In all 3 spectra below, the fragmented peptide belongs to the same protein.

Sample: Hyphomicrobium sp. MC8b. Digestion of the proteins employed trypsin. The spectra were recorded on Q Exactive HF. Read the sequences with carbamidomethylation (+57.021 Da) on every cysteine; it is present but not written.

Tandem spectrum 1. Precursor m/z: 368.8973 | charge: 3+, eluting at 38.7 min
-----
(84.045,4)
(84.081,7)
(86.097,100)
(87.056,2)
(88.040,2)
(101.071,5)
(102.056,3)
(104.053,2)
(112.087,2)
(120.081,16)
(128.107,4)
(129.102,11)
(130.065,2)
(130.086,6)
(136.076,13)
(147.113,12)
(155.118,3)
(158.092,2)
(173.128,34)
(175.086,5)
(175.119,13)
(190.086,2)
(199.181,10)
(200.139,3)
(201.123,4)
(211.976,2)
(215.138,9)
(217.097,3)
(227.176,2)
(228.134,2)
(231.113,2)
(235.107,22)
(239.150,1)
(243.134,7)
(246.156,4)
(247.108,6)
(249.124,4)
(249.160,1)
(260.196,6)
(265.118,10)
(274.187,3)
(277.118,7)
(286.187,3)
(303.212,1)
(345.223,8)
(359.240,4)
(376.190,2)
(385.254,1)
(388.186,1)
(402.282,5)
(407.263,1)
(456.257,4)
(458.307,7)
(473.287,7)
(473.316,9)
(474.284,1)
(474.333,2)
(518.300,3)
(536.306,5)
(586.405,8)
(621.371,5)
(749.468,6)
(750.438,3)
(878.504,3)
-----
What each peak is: 147.113 [y1 +K]; 303.212 [y2 +R]; 402.282 [y3 +V]; 473.316 [y4 +A]; 586.405 [y5 +L]; 749.468 [y6 +Y]; 878.504 [y7 +E]; 227.176 [b2 +II]; 129.102 [y1-H2O]; 130.086 [y1-NH3]; 286.187 [y2-NH3]; 385.254 [y3-NH3]; 199.181 [a2]; 215.138 [int. IE-CO]; 243.134 [int. IE]; 84.045 [immonium E-H2O]; 84.081 [immonium K-NH3]; 86.097 [immonium L/I]; 102.056 [immonium E]; 112.087 [immonium R-NH3]; 136.076 [immonium Y]
Best candidate: IIEYLAVRK
Estimated confidence: almost certain
Other possibilities: none

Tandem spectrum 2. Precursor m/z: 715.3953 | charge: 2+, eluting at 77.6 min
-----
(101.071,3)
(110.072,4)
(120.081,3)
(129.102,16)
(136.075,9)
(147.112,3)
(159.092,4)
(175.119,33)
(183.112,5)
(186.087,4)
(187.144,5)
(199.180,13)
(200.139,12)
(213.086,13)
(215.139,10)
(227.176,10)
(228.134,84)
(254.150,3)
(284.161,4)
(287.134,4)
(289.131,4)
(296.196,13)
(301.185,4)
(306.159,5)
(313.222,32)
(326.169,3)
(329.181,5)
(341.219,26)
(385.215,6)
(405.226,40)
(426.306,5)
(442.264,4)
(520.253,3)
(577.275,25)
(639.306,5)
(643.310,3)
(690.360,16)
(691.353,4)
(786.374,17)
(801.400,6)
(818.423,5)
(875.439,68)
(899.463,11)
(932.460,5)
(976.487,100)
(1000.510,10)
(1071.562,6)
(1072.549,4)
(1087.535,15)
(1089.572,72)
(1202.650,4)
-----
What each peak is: 175.119 [y1 +R]; 306.159 [y2 +M]; 405.226 [y3 +V]; 520.253 [y4 +D]; 577.275 [y5 +G]; 690.360 [y6 +L]; 818.423 [y7 +Q]; 875.439 [y8 +G]; 976.487 [y9 +T]; 1089.572 [y10 +L]; 1202.650 [y11 +I]; 228.134 [b3 +GGL]; 341.219 [b4 +I]; 289.131 [y2-NH3]; 1071.562 [y10-H2O]; 1072.549 [y10-NH3]; 200.139 [a3]; 313.222 [a4]; 186.087 [int. GQ]; 187.144 [int. LT-CO]; 199.180 [int. LI-CO]; 215.139 [int. LT]; 227.176 [int. LI]; 287.134 [int. TGQ]; 101.071 [immonium Q]
Best candidate: GGLILTGQLGDVMR
Estimated confidence: almost certain
Other possibilities: none

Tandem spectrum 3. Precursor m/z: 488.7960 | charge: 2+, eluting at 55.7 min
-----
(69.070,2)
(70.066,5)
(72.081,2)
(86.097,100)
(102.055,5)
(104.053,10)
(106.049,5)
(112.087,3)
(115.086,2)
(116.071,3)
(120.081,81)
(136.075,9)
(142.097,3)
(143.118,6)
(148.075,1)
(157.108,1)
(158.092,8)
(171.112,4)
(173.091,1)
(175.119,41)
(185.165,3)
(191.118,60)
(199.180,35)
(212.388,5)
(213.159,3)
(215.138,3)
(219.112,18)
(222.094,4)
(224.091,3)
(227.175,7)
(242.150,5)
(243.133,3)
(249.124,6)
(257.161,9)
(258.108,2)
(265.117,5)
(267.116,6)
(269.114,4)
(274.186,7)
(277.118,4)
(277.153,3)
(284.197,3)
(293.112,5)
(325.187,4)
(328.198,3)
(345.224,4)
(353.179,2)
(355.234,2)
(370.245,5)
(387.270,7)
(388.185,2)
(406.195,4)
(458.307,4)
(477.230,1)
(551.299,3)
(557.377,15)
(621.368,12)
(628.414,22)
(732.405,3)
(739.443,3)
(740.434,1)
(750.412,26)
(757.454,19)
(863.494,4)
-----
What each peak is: 175.119 [y1 +R]; 274.186 [y2 +V]; 345.224 [y3 +A]; 458.307 [y4 +L]; 621.368 [y5 +Y]; 750.412 [y6 +E]; 863.494 [y7 +I]; 227.175 [b2 +II]; 157.108 [y1-H2O]; 158.092 [y1-NH3]; 257.161 [y2-NH3]; 328.198 [y3-NH3]; 732.405 [y6-H2O]; 199.180 [a2]; 143.118 [int. AV-CO]; 171.112 [int. AV]; 215.138 [int. IE-CO]; 243.133 [int. IE]; 265.117 [int. EY-CO]; 277.153 [int. YL]; 284.197 [int. LAV]; 293.112 [int. EY]; 388.185 [int. IEY-H2O]; 406.195 [int. IEY]; 477.230 [int. EYLA]; 72.081 [immonium V]; 86.097 [immonium L/I]; 102.055 [immonium E]; 112.087 [immonium R-NH3]; 136.075 [immonium Y]
Best candidate: IIEYLAVR
Estimated confidence: almost certain
Other possibilities: none

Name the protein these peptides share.
Lon protease (lon, A0A1I7MTX0, Hyphomicrobium facile).

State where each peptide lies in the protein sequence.
IIEYLAVR (356-363), IIEYLAVRK (356-364), GGLILTGQLGDVMR (644-657).

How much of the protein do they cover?
In residues: 23 of 807, or 3%.